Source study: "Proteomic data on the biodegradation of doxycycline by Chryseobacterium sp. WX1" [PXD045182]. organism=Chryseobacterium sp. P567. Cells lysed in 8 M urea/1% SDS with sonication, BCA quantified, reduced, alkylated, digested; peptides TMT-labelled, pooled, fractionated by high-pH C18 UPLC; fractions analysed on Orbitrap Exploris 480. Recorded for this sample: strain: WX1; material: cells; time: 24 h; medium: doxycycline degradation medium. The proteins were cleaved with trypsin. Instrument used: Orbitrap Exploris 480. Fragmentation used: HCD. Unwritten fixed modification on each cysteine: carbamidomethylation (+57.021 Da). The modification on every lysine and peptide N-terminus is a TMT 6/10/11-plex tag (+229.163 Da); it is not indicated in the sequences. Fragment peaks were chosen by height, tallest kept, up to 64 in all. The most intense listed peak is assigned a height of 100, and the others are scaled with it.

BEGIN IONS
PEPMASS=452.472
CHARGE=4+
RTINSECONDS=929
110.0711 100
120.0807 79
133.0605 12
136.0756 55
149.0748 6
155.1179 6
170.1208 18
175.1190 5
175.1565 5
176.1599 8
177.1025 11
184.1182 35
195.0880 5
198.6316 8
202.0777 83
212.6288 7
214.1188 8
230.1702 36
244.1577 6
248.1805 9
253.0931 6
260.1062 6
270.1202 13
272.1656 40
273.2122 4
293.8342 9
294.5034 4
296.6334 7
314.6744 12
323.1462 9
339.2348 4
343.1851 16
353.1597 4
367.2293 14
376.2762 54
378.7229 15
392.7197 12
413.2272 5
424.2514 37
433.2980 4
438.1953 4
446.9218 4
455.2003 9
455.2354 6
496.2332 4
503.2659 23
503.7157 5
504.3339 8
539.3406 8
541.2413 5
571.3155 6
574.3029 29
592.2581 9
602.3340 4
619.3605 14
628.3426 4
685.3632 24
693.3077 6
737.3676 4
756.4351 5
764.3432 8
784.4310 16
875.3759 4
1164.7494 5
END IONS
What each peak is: immonium H at 110.0711, immonium F at 120.0807, b2 at 424.2514, tag ion at 230.1702, b1++ at 184.1182, b5 at 685.3632, b6 at 784.4310, b5++ at 343.1851, b1 at 367.2293, y2 at 270.1202, b4++ at 314.6744, y1 at 133.0605, b6++ at 392.7197, y4 at 455.2003, HGQ internal at 323.1462, y5 at 592.2581, y7 at 764.3432, GGV internal at 214.1188, y5++ at 296.6334, b2++ at 212.6288, MQ internal at 260.1062, y6 at 693.3077, y2-NH3 at 253.0931, b3 at 571.3155, HG internal at 195.0880, y9-NH3++ at 503.7157, a6 at 756.4351, y8-NH3 at 875.3759, a1 at 339.2348, y8-NH3++ at 438.1953, b4 at 628.3426
Match: HGFGGVMQATHGQHN (near certain)
Formula: C74[13C]4H116N25[15N]O22S
Intensity explained: 52%
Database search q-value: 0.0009
Specificity: one end was not made by the enzyme